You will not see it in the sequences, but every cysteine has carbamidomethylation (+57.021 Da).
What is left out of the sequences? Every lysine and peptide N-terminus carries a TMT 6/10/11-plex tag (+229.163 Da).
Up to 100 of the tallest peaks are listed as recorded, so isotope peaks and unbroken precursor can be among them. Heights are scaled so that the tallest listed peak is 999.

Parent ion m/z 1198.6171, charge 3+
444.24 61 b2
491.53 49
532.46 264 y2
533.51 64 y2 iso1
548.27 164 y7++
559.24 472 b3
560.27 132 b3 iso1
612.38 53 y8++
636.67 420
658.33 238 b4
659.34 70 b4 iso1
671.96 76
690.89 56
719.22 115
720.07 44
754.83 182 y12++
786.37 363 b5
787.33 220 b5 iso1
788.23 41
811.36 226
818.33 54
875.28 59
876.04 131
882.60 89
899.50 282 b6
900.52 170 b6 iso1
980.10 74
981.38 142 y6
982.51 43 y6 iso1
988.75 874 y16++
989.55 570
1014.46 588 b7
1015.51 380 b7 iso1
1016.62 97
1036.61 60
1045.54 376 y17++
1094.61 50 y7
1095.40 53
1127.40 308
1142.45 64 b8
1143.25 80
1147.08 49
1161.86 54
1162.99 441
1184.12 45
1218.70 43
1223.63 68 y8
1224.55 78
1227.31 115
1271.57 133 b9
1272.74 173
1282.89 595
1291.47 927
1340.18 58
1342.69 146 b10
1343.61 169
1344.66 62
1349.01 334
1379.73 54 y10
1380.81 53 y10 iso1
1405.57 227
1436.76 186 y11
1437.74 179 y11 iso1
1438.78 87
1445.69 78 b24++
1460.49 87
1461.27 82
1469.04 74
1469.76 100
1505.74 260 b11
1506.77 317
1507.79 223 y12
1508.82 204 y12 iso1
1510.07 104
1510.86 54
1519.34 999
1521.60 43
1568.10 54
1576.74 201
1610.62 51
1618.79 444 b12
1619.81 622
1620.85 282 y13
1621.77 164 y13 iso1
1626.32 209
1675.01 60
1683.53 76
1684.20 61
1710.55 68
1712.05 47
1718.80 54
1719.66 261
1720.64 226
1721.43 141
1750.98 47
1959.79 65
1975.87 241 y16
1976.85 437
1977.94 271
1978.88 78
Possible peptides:
- DVDVQIDQEAYLPEEIAGGVEIYNGDRK, almost certain, 99%
Mods: only the fixed ones | Chemical formula: C152[13C]8H251N37[15N]2O54 | Calculated monoisotopic mass: 3592.8303 Da | Explained intensity: 42% | Bond coverage: 20 of 27 | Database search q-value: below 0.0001 | Taxon: Mus musculus | Observed mass: 3592.829 Da | Residues whose order the peaks leave open: D1-V2, P13-E15, G19-V20, Y23-N24, G25-D26, R27-K28

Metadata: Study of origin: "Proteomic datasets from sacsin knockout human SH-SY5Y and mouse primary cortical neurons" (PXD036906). Material from Mus musculus was analysed. The peptides come from proteins digested with trypsin. Ions fragmented via CID. Fragment masses are of low resolution, good to about 0.5 m/z.